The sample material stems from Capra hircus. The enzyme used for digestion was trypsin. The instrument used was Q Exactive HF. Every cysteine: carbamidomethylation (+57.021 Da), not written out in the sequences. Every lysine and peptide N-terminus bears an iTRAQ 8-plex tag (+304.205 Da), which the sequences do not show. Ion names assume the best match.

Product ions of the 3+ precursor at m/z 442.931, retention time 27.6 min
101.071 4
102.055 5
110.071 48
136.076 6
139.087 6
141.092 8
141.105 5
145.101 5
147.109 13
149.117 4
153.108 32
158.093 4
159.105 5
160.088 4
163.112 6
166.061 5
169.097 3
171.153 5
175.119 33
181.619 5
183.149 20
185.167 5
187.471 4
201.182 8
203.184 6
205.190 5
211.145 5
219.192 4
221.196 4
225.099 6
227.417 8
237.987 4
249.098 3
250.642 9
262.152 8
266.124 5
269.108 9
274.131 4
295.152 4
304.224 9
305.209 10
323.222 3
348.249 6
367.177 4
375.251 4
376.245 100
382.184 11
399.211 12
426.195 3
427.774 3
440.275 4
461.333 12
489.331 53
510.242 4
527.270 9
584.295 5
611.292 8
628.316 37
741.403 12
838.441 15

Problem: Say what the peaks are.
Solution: 175.119 -> y1, 262.152 -> y2, 399.211 -> y3, 527.270 -> y4, 628.316 -> y5, 741.403 -> y6, 376.245 -> b1, 489.331 -> b2, 158.093 -> y1-NH3, 382.184 -> y3-NH3, 510.242 -> y4-NH3, 611.292 -> y5-NH3, 461.333 -> a2, 183.149 -> int LP-CO, 211.145 -> int LP, 225.099 -> int HS, 266.124 -> int QH, 101.071 -> Imm-Q, 110.071 -> Imm-H

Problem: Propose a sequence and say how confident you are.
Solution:
- ALPITQHSR (confidence 99%)